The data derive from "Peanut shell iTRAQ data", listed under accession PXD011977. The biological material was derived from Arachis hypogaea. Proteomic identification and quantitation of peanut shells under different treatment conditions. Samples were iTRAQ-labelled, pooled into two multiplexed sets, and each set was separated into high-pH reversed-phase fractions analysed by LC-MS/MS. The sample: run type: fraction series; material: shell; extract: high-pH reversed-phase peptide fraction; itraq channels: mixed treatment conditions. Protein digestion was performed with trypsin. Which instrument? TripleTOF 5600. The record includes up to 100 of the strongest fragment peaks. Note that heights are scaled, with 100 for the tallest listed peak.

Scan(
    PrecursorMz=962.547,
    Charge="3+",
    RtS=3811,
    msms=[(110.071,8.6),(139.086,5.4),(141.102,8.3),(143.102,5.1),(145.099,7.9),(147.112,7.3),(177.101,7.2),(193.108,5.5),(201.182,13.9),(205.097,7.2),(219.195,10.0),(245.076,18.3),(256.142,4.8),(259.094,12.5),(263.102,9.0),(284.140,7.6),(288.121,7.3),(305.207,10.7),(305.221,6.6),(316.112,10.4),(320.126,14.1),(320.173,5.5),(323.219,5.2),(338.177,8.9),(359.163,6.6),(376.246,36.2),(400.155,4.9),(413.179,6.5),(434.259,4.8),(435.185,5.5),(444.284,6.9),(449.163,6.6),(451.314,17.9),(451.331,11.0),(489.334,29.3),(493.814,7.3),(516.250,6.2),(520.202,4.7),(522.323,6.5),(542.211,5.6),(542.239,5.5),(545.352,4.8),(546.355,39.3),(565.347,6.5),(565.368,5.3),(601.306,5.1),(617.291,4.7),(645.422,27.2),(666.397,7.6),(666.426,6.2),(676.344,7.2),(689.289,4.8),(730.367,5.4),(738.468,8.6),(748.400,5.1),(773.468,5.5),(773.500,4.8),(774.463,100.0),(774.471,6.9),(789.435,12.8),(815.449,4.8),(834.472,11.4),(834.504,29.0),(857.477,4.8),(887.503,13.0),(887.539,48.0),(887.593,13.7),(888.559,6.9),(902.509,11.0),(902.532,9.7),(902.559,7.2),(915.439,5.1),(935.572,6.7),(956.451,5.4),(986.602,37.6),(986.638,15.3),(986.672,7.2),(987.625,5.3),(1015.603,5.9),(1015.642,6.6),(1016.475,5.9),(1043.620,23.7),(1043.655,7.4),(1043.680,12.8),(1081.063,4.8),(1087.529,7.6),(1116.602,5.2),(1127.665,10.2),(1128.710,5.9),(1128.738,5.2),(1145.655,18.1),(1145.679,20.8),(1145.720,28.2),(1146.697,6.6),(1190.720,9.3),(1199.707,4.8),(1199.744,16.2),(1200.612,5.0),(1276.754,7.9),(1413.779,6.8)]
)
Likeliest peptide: [iTRAQ8plex]-EGQGILLLAPWEEFFLSTVK[iTRAQ8plex]
Estimated probability: 90%
Calculated monoisotopic mass: 2884.6200 Da
Cleavages seen: 10 of 19
Explained peaks: 451.31 (y1); 738.47 (y4); 1145.68 (y7); 434.26 (b1); 676.34 (b4); 789.44 (b5); 902.53 (b6); 1015.60 (b7); 1128.71 (b8); 1199.74 (b9); 1127.67 (y7-H2O)
Likely interfering peptide: [iTRAQ8plex]-AIGVELVGFDEAIATADFISLHMPLTPATNK[iTRAQ8plex] (4+), giving 489.33 (b2); 546.36 (b3); 645.42 (b4); 774.46 (b5); 1413.78 (y10)